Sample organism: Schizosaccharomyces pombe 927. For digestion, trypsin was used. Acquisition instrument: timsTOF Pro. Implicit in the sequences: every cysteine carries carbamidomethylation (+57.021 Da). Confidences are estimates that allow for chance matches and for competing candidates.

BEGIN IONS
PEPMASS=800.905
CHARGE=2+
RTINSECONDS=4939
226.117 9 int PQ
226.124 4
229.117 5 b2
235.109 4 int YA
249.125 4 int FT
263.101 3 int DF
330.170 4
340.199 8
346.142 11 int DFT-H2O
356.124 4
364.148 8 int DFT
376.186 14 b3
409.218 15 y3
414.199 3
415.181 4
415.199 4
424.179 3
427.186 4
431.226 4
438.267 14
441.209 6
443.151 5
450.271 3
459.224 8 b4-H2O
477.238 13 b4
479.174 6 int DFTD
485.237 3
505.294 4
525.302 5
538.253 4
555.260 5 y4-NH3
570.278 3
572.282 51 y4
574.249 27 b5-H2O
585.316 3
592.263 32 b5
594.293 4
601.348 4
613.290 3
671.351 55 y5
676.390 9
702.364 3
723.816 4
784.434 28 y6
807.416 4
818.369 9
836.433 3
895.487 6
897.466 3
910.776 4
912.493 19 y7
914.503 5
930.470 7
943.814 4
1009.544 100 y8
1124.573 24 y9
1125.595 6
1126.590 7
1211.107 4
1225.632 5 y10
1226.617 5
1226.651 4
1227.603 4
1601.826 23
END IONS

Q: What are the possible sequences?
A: LDFTDPQIVYYAR
ID confidence: high, 99%

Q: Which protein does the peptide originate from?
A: Uncharacterized protein C589.06c (SPAC589.06c, Q9HDZ8), residues 21 to 33.

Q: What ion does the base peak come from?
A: m/z 1009.544 is due to y8, that is, the last 8 residues (PQIVYYAR), charge 1+.

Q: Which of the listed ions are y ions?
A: y3, y4, y5, y6, y7, y8, y9 and y10.

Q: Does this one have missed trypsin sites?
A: None were missed.